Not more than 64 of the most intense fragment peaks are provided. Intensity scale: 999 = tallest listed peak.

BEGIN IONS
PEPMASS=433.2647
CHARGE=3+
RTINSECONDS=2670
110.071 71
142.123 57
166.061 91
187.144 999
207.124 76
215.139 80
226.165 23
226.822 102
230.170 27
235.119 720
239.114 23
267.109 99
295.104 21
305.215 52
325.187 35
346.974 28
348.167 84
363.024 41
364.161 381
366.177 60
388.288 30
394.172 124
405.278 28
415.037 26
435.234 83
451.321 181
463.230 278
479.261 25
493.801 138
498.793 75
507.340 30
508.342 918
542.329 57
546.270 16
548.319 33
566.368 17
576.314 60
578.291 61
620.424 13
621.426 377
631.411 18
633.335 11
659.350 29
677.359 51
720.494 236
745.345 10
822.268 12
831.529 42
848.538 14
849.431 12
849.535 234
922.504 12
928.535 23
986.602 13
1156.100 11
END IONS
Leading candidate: TIPHEVIGK[+304.2071] [0.99]
PTMs: a TMTpro tag on K9 | Chemical formula: C53[13C]7H101N13[15N]2O16 | Monoisotopic mass: 1296.7726 Da | Precursor mass error: -0.3 ppm | Explained intensity: 84% | Backbone bonds with an ion: 7 of 8 | Order taken from the database: T1-I2
Annotated peaks: y1 451.321, y1(2+) 226.165, y2 508.342, y3 621.426, y4 720.494, y5 849.535, y6 986.602, y6(2+) 493.801, y7(2+) 542.329, b2 215.139, b5 578.291, b6 677.359, y5-H2O 831.529, b6-H2O 659.350, a2 187.144, PH-CO internal 207.124, PH internal 235.119, HE-CO internal 239.114, HE internal 267.109, HEV-H2O internal 348.167, PHE internal 364.161, HEV internal 366.177, PHEV internal 463.230, HEVI internal 479.261, PHEVI internal 576.314, PHEVIG internal 633.335, imm. H 110.071, intact tag 305.215

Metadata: The protein sample was treated with trypsin for digestion. Mass spectrometer: Orbitrap Fusion Lumos.